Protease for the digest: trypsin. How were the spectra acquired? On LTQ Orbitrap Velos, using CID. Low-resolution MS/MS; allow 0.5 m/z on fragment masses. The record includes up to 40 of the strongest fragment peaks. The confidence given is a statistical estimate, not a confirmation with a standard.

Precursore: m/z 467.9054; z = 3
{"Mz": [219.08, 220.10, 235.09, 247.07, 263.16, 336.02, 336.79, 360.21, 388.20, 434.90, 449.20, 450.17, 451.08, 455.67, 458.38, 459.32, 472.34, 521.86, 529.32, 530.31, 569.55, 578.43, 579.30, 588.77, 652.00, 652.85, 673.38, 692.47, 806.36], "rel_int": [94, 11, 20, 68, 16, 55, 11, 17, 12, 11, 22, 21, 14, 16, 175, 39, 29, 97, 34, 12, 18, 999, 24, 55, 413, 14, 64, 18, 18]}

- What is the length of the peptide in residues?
  The peptide has 12 residues.

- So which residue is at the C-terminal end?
  Lysine, i.e. K.

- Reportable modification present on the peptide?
  No, nothing to report.

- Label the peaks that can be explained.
  806.36 -> y7; 472.34 -> y8^2 +H; 521.86 -> y9^2 +V; 652.00 -> y11^2 +FL; 247.07 -> b2 +VF; 449.20 -> b8^2; 219.08 -> a2

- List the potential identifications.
  VFLVHGDEEQTK
Assignment confidence: 0.99

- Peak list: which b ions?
  b2 and b8.

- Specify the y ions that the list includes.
  y7, y8, y9 and y11.

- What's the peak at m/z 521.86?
  That's y9^2 at m/z 521.86, in other words the last 9 residues (VHGDEEQTK), charge 2+.

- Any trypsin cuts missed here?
  None were missed.